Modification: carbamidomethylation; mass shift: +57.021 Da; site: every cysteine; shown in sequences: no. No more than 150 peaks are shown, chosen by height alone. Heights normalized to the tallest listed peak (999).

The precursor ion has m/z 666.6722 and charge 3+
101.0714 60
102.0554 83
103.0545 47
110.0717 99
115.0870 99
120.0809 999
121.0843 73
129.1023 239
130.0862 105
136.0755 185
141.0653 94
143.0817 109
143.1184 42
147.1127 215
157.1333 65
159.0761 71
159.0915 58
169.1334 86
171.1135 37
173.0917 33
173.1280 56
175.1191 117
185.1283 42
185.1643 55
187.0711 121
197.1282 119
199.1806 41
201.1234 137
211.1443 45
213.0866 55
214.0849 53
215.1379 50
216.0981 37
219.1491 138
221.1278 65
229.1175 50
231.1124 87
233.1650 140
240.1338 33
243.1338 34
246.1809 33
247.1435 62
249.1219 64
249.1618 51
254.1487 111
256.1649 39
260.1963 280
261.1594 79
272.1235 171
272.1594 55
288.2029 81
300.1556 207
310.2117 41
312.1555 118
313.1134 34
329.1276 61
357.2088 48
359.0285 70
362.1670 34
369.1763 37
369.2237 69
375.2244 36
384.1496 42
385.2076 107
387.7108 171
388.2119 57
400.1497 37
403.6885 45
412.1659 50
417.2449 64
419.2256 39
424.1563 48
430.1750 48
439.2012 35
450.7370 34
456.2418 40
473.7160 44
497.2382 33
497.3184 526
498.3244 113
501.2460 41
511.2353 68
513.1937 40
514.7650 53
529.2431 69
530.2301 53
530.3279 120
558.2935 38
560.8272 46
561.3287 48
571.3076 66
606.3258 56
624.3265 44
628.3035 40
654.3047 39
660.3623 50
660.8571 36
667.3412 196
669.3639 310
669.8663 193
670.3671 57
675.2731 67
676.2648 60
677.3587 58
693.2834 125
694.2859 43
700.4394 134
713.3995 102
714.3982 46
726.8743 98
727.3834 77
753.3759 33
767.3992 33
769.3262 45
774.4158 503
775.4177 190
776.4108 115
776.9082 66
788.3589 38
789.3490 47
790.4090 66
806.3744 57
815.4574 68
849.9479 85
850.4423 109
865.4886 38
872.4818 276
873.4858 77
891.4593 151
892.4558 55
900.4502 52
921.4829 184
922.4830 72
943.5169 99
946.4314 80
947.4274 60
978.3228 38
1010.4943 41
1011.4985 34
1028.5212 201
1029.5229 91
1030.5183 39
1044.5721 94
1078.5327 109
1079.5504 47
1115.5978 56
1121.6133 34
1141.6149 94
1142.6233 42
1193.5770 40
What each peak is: 147.1127 y1, 246.1809 y2, 173.1280 y3++, 606.3258 y5, 677.3587 y6, 774.4158 y7, 387.7108 y7++, 921.4829 y8, 1121.6133 y10, 216.0981 b2, 693.2834 b6, 806.3744 b7, 129.1023 y1-H2O, 130.0862 y1-NH3, 215.1379 y4-NH3++, 790.4090 y14-H2O++, 313.1134 b3-NH3, 384.1496 b4-NH3, 513.1937 b5-NH3, 675.2731 b6-H2O, 676.2648 b6-NH3, 788.3589 b7-H2O, 789.3490 b7-NH3, 946.4314 b9-H2O, 101.0714 a1, 254.1487 int. LAS-H2O, 272.1594 int. LAS, 329.1276 int. PAC, 419.2256 int. ASLF, 430.1750 int. PACT, 529.2431 int. PACTV, 102.0554 imm. E, 120.0809 imm. F, 136.0755 imm. Y, 121.0843 imm. F isotope, 388.2119 y7++ isotope, 694.2859 b6 isotope, 775.4177 y7 isotope, 922.4830 y8 isotope, 947.4274 b9-H2O isotope
Shortlist:
  QSNAEYLASLFPACTVVK: near certain, 99%
Modified residues: only the fixed ones
Molecular formula: C89H140N22O28S
Theoretical neutral mass: 1996.9928 Da
Precursor error: +1.0 ppm
Explained intensity: 34%
Protein: Metalloreductase STEAP3 (Steap3, Q8CI59)
Protein positions: 127-144
Protein's organism: Mus musculus
Neutral mass: 1996.995 Da
Order not fixed by the main ion series: Q1-S2, N3-Y6, S9-L10, C14-T15

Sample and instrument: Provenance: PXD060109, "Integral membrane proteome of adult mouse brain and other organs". Derived from Mus musculus. Sample details: genotype: wild type; material: skeletal muscle; extract: integral membrane fraction (carbonate-extracted); time: adult. Proteins were proteolysed with trypsin.